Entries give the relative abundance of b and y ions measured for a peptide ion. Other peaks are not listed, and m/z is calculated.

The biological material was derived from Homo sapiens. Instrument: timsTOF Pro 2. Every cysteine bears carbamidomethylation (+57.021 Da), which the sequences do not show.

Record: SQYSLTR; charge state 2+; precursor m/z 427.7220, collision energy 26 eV
<peaks>
216.098 ... 14% "b2"
276.167 ... 8% "y2"
379.161 ... 8% "b3"
389.251 ... 17% "y3"
476.283 ... 51% "y4"
639.346 ... 100% "y5"
680.325 ... 3% "b6"
767.405 ... 9% "y6"
</peaks>

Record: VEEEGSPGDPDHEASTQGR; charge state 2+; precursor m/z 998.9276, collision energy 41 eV
<peaks>
548.279 ... 57% "y5"
619.316 ... 41% "y6"
728.310 ... 73% "b7"
748.358 ... 18% "y7"
885.417 ... 46% "y8"
900.358 ... 82% "b9"
1000.444 ... 100% "y9"
1097.497 ... 21% "y10"
</peaks>

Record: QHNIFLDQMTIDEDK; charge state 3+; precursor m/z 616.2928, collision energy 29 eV
<peaks>
262.140 ... 40% "y2"
266.125 ... 32% "b2"
320.664 ... 41% "b5^2+"
360.674 ... 41% "y6^2+"
380.168 ... 54% "b3"
391.182 ... 42% "y3"
426.194 ... 38% "y7^2+"
434.719 ... 33% "b7^2+"
490.224 ... 38% "y8^2+"
493.252 ... 26% "b4"
498.749 ... 40% "b8^2+"
506.209 ... 50% "y4"
547.737 ... 58% "y9^2+"
604.279 ... 21% "y10^2+"
619.293 ... 31% "y5"
640.320 ... 47% "b5"
720.341 ... 100% "y6"
753.404 ... 28% "b6"
851.382 ... 59% "y7"
868.431 ... 9% "b7"
979.440 ... 10% "y8"
996.490 ... 8% "b8"
1207.551 ... 18% "y10"
</peaks>

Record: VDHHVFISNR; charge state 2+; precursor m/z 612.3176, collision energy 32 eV
<peaks>
352.162 ... 57% "b3"
489.220 ... 91% "b4"
489.278 ... 16% "y4"
588.289 ... 53% "b5"
636.346 ... 57% "y5"
735.415 ... 100% "y6"
848.441 ... 17% "b7"
872.474 ... 60% "y7"
1049.516 ... 67% "b9"
</peaks>

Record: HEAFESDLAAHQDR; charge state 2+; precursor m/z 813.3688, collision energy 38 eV
<peaks>
267.109 ... 79% "b2"
290.146 ... 100% "y2"
338.146 ... 75% "b3"
418.204 ... 21% "y3"
485.214 ... 41% "b4"
555.263 ... 84% "y4"
614.257 ... 70% "b5"
626.300 ... 73% "y5"
697.338 ... 89% "y6"
810.422 ... 67% "y7"
816.316 ... 59% "b7"
925.449 ... 17% "y8"
1000.437 ... 60% "b9"
1012.481 ... 22% "y9"
1071.474 ... 56% "b10"
1141.523 ... 36% "y10"
1208.533 ... 35% "b11"
1359.629 ... 40% "y12"
</peaks>

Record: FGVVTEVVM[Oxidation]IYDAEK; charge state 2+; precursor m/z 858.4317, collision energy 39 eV
<peaks>
276.155 ... 46% "y2"
304.166 ... 37% "b3"
347.193 ... 100% "y3"
403.234 ... 40% "b4"
462.219 ... 20% "y4"
504.282 ... 47% "b5"
625.283 ... 42% "y5"
633.324 ... 56% "b6"
732.393 ... 8% "b7"
738.367 ... 21% "y6"
831.461 ... 17% "b8"
885.402 ... 8% "y7"
984.471 ... 46% "y8"
1083.539 ... 24% "y9"
1091.581 ... 29% "b10"
1212.582 ... 9% "y10"
1313.629 ... 17% "y11"
</peaks>

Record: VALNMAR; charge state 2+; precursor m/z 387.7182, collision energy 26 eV
<peaks>
284.197 ... 24% "b3"
377.197 ... 33% "y3"
398.240 ... 11% "b4"
491.239 ... 89% "y4"
604.324 ... 100% "y5"
675.361 ... 86% "y6"
</peaks>